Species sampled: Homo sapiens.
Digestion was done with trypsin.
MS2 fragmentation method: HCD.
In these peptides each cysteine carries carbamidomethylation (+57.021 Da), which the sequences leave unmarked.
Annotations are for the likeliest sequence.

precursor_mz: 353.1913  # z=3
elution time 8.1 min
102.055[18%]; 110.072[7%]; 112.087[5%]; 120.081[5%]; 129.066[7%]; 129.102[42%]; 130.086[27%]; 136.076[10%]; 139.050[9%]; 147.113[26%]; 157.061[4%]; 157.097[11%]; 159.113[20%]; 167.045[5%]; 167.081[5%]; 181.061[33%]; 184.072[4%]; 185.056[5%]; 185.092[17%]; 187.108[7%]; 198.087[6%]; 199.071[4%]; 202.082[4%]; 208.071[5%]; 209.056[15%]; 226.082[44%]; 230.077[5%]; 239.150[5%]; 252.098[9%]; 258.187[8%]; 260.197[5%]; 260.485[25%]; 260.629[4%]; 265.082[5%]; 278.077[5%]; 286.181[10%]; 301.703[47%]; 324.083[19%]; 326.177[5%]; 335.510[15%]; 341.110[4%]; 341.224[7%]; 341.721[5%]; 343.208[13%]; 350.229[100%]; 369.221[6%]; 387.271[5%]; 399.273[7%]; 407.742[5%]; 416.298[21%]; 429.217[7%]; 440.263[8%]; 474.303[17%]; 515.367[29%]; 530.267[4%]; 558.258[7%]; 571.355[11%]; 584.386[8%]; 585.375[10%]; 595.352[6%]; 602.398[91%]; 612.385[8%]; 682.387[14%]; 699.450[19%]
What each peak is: 147.113 y1 | 260.197 y2 | 416.298 y3 | 515.367 y4 | 258.187 y4(2+) | 602.398 y5 | 301.703 y5(2+) | 699.450 y6 | 350.229 y6(2+) | 407.742 y7(2+) | 129.102 y1-H2O | 130.086 y1-NH3 | 399.273 y3-NH3 | 584.386 y5-H2O | 585.375 y5-NH3 | 341.224 y6-H2O(2+) | 226.082 b2-H2O | 341.110 b3-H2O | 102.055 a1 | 157.097 int PS-CO | 159.113 int SV-CO | 167.081 int PS-H2O | 185.092 int PS | 187.108 int SV | 202.082 int ND-CO | 230.077 int ND | 343.208 int SVR | 440.263 int PSVR | 112.087 Imm-R-NH3
Rank 1: ENDPSVRLK
Reliability: firm
Mods: none
Chemical formula: C44H76N14O16
Cleavages seen: 7 of 8
Neutral mass: 1056.552 Da
Residues whose order the peaks leave open: E1-N2